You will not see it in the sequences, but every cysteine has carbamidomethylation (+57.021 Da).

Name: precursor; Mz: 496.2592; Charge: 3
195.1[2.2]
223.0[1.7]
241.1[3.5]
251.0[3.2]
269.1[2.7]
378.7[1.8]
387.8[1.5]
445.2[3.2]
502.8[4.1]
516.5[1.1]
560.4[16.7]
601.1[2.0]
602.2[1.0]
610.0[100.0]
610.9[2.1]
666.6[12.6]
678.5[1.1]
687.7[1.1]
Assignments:
mz,ion
445.2,y7^2
502.8,y8^2
560.4,y9^2
610.0,y10^2
666.6,y11^2
269.1,b2
251.0,b2-18
241.1,a2
Call: (+42.01)-ILVDDDEELKQK, 0.85
Mods: acetylation on the N-terminus; Molecular formula: C64H107N15O25; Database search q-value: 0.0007; Taxon: Bacillus subtilis; Precursor neutral mass: 1485.756 Da

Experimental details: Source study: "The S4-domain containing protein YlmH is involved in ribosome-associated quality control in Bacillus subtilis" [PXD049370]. The sample was obtained from Bacillus subtilis subsp. subtilis str. 168. Sample details: strain: 168; material: cells; medium: LB; extract: anti-FLAG affinity pull-down, in-gel tryptic digest. The enzyme used for digestion was trypsin. Source instrument: Q Exactive Plus. Fragment masses are of low resolution, good to about 0.5 m/z.